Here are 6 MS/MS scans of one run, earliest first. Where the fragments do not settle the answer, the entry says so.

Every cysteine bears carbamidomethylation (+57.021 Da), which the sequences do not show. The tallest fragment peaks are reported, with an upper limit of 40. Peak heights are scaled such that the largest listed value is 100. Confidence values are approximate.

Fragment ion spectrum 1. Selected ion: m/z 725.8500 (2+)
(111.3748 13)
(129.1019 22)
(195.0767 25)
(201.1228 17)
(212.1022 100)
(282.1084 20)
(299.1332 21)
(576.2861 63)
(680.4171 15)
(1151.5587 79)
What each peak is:
b2-NH3: 195.08
b2: 212.10
b3-NH3: 282.11
b3: 299.13
y10²⁺: 576.29
y10: 1151.56
Likeliest peptide: NPSPETTSSFLNR picked at isotope +1 (tentative)

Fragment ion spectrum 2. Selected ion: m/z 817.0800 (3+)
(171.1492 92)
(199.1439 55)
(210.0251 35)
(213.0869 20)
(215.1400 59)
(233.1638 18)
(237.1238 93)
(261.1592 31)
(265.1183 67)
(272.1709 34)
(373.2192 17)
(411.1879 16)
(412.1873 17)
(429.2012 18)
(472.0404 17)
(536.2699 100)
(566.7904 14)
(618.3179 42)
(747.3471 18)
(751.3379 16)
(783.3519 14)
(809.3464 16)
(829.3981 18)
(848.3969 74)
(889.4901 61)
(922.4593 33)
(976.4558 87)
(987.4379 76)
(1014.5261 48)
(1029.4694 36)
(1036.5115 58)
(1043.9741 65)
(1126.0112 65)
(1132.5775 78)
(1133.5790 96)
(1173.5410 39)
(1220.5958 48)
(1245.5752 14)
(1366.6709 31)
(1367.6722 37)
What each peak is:
a2: 215.14
y2: 272.17
y3: 373.22
b4-H2O: 411.19
b4: 429.20
y6: 747.35
y7: 848.40
y8: 976.46
Likeliest peptide: EIADIANKTGFVNVQTENMTPR picked at isotope +1 (leaning) / EIADIAN[Deamidated]KTGFVNVQTENMTPR (doubtful) / EIADIANKTGFVN[Deamidated]VQTENMTPR (doubtful)
The extra dalton could be deamidation or an isotope peak.

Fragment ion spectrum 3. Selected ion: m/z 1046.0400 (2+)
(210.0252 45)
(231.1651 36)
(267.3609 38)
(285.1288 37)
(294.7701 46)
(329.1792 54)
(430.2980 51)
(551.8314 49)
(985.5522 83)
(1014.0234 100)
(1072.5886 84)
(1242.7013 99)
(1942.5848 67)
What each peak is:
b3: 329.18
y4: 430.30
y9: 985.55
y10: 1072.59
y12: 1242.70
Likeliest peptide: AKEEM[Oxidation]TAAGLSPESIEGILK picked at isotope +1 (fairly confident)
Mods: oxidation on M5
Residues the ladder does not order: A1-E3, E4-A8, G9-L10, P12-E16, G17-K20

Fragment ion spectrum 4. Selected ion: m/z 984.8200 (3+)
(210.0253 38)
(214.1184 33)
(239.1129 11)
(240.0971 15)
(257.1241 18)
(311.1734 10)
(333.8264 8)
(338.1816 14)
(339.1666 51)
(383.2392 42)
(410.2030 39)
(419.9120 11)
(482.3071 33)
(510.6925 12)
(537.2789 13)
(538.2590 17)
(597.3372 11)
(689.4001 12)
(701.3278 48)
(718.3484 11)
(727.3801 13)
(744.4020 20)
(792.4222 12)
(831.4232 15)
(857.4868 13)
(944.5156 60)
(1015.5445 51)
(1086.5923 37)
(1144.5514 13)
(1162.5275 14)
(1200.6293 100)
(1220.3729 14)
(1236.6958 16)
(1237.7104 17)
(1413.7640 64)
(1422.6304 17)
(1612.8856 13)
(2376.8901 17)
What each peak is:
int(NV): 214.12
b2-H2O: 239.11
b2-NH3: 240.10
b2: 257.12
b3-H2O: 338.18
b3-NH3: 339.17
y3: 383.24
b4-NH3: 410.20
y4: 482.31
b5-H2O: 537.28
b5-NH3: 538.26
y5: 597.34
b6-NH3: 701.33
b6: 718.35
y6-NH3: 727.38
y6: 744.40
b7: 831.42
y7: 857.49
y8: 944.52
y9: 1015.54
y10: 1086.59
b10: 1162.53
y11: 1200.63
b12-NH3: 1422.63
Likeliest peptide: QQVAQYLSDEYNVNVNAASLFDVHVK picked at isotope +1 (leaning) / QQVAQYLSDEYN[Deamidated]VNVNAASLFDVHVK (doubtful)
The extra dalton could be deamidation or an isotope peak.

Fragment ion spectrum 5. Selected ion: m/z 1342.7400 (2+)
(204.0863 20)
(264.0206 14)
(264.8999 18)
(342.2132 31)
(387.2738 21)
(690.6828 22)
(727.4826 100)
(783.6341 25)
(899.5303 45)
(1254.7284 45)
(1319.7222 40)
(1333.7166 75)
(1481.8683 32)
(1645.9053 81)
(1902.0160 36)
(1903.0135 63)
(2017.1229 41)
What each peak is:
b3: 342.21
y3: 387.27
y6: 727.48
y8: 899.53
precursor-NH3²⁺: 1333.72
y13: 1481.87
y16: 1902.02
y16+i: 1903.01
Likeliest peptide: KVNPTELEQYNIEILGDNLIVIR picked at isotope +1 (leaning) / KVNPTELEQ[Deamidated]YNIEILGDNLIVIR (doubtful)
The extra dalton could be deamidation or an isotope peak.

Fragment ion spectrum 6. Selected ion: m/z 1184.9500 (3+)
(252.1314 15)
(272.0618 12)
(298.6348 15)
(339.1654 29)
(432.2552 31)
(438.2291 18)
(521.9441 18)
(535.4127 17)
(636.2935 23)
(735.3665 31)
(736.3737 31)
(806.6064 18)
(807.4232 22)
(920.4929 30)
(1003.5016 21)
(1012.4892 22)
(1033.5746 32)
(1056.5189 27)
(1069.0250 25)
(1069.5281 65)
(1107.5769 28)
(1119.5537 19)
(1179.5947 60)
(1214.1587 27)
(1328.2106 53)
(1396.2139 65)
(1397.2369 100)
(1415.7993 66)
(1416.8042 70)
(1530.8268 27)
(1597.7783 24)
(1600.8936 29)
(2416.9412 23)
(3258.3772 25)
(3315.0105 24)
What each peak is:
y7: 807.42
y8: 920.49
b21-NH3²⁺: 1003.50
y9: 1033.57
b11: 1056.52
b22²⁺: 1069.03
b22²⁺+i: 1069.53
y27²⁺: 1396.21
y13: 1415.80
y13+i: 1416.80
y15: 1600.89
Likeliest peptide: GAAVFESVHGTAPDIAGQDKANPTALLLSAVMMLR picked at isotope +1 (tentative)

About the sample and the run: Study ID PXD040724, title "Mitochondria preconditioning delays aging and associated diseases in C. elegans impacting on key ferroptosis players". Sample origin: Caenorhabditis elegans. About 4000 worms per sample lysed with a TissueLyser II, in-solution tryptic digestion, micro-SPE clean-up, LC-MS/MS on a Q Exactive. Sample conditions: material: whole worms; extract: tryptic digest of worm lysate. Digestion: trypsin. Spectra from Q Exactive.